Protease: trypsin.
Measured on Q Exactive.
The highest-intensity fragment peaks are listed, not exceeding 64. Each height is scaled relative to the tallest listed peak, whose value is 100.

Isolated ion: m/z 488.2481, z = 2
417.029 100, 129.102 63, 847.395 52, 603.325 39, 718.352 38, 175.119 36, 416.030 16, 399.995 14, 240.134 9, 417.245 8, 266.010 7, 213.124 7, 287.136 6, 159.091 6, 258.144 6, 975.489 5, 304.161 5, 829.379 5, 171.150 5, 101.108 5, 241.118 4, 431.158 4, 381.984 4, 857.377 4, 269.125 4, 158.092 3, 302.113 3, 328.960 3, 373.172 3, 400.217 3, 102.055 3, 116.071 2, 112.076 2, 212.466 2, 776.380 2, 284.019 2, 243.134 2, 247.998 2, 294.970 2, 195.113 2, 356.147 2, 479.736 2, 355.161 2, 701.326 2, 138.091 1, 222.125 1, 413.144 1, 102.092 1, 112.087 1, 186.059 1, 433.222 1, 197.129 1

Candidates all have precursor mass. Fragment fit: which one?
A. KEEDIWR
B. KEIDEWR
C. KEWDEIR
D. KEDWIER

D, KEDWIER. Series b and y, matched ions: 4 for A, 4 for B, 5 for C and 8 for D.

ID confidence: 99%
Peaks accounted for:
101.108,a1
102.055,immonium E
112.087,immonium R-NH3
158.092,y1-NH3
159.091,immonium W
175.119,y1
240.134,b2-H2O
241.118,b2-NH3
243.134,internal IE
258.144,b2
287.136,y2-NH3
302.113,internal DW
304.161,y2
355.161,b3-H2O
356.147,b3-NH3
373.172,b3
400.217,y3-NH3
413.144,internal EDW-H2O
417.245,y3
431.158,internal EDW
479.736,precursor-NH3^2
603.325,y4
701.326,y5-NH3
718.352,y5
829.379,y6-H2O
847.395,y6
975.489,precursor